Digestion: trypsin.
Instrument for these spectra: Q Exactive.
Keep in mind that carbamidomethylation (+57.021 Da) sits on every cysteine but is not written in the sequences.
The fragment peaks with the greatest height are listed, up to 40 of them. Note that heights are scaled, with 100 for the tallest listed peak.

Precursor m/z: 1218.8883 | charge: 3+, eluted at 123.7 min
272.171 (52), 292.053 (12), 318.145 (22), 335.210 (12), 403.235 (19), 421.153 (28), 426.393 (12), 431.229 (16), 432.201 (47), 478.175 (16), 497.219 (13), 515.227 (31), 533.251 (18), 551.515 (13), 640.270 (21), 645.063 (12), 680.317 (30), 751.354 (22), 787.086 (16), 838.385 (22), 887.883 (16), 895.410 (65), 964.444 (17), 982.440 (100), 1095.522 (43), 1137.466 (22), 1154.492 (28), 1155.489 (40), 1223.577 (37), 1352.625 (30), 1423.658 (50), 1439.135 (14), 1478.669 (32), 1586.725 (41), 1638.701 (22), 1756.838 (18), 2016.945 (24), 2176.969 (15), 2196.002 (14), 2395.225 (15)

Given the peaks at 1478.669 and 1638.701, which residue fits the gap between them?
Peak-to-peak difference 160.032; matches cysteine (C) with carbamidomethylation, residue mass 160.031.

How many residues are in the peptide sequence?
Peptide length = 33 residues.

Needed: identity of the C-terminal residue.
Arginine [R].

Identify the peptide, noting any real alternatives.
CPGSLPEGQNNPQVCPYGLYAEQLSGSAFTCPR [secure]

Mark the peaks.
| m/z | ion |
|---|---|
| 272.171 | y(2) |
| 318.145 | int(PYG) |
| 421.153 | int(CPY) |
| 431.229 | int(PYGL) |
| 432.201 | y(3) |
| 478.175 | int(CPYG) |
| 497.219 | b(5)-18 |
| 515.227 | b(5) |
| 533.251 | y(4) |
| 640.270 | int(PEGQNN) |
| 680.317 | y(5) |
| 751.354 | y(6) |
| 838.385 | y(7) |
| 895.410 | y(8) |
| 982.440 | y(9) |
| 1095.522 | y(10) |
| 1137.466 | b(11)-17 |
| 1154.492 | b(11) |
| 1155.489 | b(11) 13C |
| 1223.577 | y(11) |
| 1352.625 | y(12) |
| 1423.658 | y(13) |
| 1478.669 | b(14) |
| 1586.725 | y(14) |
| 1638.701 | b(15) |
| 1756.838 | y(16) |
| 2016.945 | y(18) |
| 2176.969 | y(19) |

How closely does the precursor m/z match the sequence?
Theoretical m/z 1218.8852; mass error +2.6 ppm.